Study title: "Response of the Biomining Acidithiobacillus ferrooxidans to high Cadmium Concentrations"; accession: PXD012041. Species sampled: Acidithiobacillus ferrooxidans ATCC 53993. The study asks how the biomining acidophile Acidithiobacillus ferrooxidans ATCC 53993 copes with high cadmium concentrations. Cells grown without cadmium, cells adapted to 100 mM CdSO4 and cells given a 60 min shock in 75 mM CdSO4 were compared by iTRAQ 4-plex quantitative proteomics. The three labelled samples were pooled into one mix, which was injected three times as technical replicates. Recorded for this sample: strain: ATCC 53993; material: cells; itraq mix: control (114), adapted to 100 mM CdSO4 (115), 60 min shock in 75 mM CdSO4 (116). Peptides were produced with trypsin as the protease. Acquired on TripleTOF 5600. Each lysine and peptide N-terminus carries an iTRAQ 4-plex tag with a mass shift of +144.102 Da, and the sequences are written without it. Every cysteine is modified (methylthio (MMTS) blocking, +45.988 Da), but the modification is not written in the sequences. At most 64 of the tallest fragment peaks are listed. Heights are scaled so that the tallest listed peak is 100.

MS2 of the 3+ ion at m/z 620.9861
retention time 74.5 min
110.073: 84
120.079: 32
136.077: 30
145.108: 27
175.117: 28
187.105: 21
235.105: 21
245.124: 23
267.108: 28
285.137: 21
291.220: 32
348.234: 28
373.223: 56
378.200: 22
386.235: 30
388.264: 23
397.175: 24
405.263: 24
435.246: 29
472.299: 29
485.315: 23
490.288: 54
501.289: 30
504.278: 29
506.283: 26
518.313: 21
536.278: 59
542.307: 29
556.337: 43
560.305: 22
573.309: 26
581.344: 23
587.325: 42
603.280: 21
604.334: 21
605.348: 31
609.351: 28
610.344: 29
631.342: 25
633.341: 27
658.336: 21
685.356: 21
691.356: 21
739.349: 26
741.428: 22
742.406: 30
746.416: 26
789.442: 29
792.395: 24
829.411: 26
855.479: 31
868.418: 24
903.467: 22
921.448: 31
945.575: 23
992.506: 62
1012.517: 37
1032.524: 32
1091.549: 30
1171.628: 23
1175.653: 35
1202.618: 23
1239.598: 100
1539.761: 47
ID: LDYPHVAETANPAYR
Match confidence: very strong
PTMs: only the fixed ones | Chemical formula: C81[13C]3H125N22[15N]O25 | Intensity explained: 25% | Bond coverage: 8 of 14 | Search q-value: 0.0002 | Protein match: L-threonine dehydratase (ilvA, A0A2W1K604) | Position in protein: 499-513 | Species: Acidithiobacillus ferrooxidans | Precursor neutral mass: 1859.936 Da
Fragment matches:
175.12	y1
691.36	y6
792.40	y7
921.45	y8
1091.55	y10
373.22	b2
536.28	b3
633.34	b4
245.12	y4-NH3^2
603.28	y5-NH3
605.35	a4
110.07	Imm-H
136.08	Imm-Y
145.11	tag ion